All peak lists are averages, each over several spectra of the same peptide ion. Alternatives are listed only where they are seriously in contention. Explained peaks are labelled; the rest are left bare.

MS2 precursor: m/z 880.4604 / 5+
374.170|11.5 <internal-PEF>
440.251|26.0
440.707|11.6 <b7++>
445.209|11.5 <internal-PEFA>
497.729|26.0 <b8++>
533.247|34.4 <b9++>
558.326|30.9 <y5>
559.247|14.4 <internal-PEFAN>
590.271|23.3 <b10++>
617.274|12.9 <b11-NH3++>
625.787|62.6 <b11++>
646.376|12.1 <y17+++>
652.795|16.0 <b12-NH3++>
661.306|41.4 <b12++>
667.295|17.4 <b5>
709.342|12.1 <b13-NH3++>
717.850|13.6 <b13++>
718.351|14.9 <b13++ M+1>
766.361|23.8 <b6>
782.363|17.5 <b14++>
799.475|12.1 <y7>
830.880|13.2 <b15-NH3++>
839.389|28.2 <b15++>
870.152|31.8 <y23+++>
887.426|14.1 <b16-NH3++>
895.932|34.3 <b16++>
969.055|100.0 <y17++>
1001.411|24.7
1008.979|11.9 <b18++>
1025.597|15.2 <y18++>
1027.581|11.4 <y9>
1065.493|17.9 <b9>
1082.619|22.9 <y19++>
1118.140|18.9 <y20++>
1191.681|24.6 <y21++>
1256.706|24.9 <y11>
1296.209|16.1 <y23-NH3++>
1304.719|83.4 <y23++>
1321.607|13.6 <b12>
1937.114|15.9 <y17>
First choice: HHQTYVNNANAALENLPEFANLPVEELITKLDQLPADKK
Conf.: 0.99
Molecular formula: C196H309N53O62 | Calculated monoisotopic mass: 4397.2656 Da | Residues whose order the peaks leave open: H1-Y5, P17-E18, P23-I28, T29-K30, L31-D32, Q33-L34, P35-K39

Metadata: The specimen is from Escherichia coli. How were the ions fragmented? By HCD.